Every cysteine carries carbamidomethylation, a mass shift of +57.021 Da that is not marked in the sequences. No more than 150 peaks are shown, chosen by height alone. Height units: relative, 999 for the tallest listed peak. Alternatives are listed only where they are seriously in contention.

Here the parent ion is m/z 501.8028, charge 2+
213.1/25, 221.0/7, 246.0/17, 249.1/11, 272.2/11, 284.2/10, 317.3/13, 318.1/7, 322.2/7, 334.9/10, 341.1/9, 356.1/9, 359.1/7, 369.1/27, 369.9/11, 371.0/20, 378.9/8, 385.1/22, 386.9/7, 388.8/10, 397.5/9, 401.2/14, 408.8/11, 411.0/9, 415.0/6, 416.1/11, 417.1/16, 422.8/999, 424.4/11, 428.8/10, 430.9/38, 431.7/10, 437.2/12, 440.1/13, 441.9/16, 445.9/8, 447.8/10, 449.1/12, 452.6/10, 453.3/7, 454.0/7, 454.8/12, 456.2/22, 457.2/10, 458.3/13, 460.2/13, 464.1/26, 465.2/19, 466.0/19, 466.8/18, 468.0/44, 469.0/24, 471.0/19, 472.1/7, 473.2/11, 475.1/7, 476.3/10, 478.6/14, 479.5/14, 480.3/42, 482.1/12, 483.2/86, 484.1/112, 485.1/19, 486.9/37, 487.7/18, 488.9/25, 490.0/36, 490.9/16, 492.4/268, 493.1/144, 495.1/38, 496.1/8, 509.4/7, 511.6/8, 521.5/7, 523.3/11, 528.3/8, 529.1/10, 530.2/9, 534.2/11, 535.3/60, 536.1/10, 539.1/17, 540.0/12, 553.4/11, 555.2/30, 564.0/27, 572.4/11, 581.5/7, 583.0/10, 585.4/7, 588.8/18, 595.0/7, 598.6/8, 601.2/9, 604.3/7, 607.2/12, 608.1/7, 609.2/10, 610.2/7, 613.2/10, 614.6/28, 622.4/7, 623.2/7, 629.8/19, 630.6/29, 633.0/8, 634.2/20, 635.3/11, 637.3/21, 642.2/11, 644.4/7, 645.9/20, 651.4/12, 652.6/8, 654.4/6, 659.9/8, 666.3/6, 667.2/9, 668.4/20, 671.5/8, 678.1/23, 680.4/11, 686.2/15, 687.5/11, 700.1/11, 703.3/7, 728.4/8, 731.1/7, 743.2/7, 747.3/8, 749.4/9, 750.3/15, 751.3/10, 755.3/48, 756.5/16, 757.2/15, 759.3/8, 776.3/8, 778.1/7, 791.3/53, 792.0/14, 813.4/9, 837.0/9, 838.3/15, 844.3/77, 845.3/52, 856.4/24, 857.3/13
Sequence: GTPLVAFGLK (99%)
Modifications: none; Calculated monoisotopic mass: 1001.5910 Da; Mass error: +0.1 ppm; Matched intensity: 42%; Protein match: Acyl-coenzyme A oxidase (KP509_11G062900, A0A8T2TVZ3); Taxon: Ceratopteris richardii; Precursor neutral mass: 1001.591 Da; Residues the ladder does not order: G1-T2, P3-L4, F7-L9
Fragment assignments: 464.1 -> y4, 535.3 -> y5 +A, 844.3 -> y8 +PLV, 422.8 -> y8++, 369.1 -> b4, 468.0 -> b5 +V, 856.4 -> b9, 492.4 -> prec-H2O++, 536.1 -> y5 isotope, 845.3 -> y8 isotope, 857.3 -> b9 isotope

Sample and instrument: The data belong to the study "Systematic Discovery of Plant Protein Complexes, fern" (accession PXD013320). Species sampled: Ceratopteris richardii. Conditions of this sample: run type: fraction series; material: frond extract; extract: native extract, size exclusion chromatography. For digestion, trypsin was used. The mass spectrometer was Orbitrap Fusion. Low-resolution MS/MS; allow 0.5 m/z on fragment masses.